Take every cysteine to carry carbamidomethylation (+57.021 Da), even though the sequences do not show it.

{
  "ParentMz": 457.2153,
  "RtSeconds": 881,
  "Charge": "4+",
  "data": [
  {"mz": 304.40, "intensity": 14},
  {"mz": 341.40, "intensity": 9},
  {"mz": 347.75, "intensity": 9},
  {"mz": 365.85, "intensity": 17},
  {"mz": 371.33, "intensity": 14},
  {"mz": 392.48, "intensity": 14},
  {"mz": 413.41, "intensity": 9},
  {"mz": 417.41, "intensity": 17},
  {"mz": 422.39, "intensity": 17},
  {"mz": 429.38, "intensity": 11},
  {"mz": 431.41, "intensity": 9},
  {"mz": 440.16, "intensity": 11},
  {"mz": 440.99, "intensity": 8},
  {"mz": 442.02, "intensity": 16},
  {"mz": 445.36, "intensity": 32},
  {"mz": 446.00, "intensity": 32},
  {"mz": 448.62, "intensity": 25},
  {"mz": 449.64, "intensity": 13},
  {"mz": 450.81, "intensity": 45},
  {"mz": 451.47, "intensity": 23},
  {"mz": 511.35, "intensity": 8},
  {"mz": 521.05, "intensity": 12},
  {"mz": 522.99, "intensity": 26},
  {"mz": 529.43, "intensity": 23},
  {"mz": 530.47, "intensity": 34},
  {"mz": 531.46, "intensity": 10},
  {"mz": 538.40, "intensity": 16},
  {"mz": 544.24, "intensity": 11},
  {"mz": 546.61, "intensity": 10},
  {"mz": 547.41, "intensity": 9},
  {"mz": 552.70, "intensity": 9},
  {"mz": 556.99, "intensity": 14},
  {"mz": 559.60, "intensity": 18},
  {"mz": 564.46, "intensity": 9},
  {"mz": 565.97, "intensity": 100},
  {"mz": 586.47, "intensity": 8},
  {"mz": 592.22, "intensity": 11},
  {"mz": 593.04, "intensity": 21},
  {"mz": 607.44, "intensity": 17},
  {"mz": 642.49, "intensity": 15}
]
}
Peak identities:
565.97 → y14+++
450.81 → y8++
530.47 → y5
592.22 → b9++
429.38 → y4
531.46 → y5 isotope
Candidates, best first:
* MEREYGCPCITGKPK (almost certain, 99%)
Modifications: only the fixed ones
Molecular formula: C76H124N22O24S3
Theoretical neutral mass: 1824.8321 Da
Precursor neutral mass: 1824.832 Da

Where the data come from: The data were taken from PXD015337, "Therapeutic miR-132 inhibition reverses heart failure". The sample analysed here came from Rattus norvegicus. Experimental condition: material: neonatal rat cardiomyocytes, membrane protein fraction. Enzymatic digestion was performed using trypsin. MS instrument: Orbitrap Fusion Lumos. Fragment masses are of low resolution, good to about 0.5 m/z.